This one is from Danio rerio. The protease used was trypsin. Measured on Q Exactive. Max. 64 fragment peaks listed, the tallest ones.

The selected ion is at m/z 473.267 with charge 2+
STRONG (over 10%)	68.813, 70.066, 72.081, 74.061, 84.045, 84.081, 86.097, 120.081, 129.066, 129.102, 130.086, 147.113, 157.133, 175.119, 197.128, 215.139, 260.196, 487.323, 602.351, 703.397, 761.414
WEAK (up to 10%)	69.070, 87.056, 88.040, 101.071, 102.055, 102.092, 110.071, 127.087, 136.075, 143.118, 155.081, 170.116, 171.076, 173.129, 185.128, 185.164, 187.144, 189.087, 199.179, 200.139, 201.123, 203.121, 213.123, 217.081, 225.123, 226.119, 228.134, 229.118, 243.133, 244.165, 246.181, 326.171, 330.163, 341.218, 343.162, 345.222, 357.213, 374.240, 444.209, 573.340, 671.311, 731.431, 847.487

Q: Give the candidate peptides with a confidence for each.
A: EITDLNIK
Probability: 0.99
Other contenders: -

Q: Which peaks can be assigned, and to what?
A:
  74.061 Imm-T
  84.045 Imm-E-H2O
  84.081 Imm-K-NH3
  86.097 Imm-L/I
  87.056 Imm-N
  88.040 Imm-D
  102.055 a1
  129.102 y1-H2O
  130.086 y1-NH3
  147.113 y1
  215.139 a2
  225.123 b2-H2O
  243.133 b2
  244.165 y4 2+
  260.196 y2
  326.171 b3-H2O
  330.163 int ITD
  341.218 int LNI
  343.162 int DLN
  357.213 y3-NH3
  374.240 y3
  444.209 int TDLN
  487.323 y4
  602.351 y5
  703.397 y6

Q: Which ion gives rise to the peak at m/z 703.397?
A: That's y6 at m/z 703.397, in other words the last 6 residues (TDLNIK), charge 1+.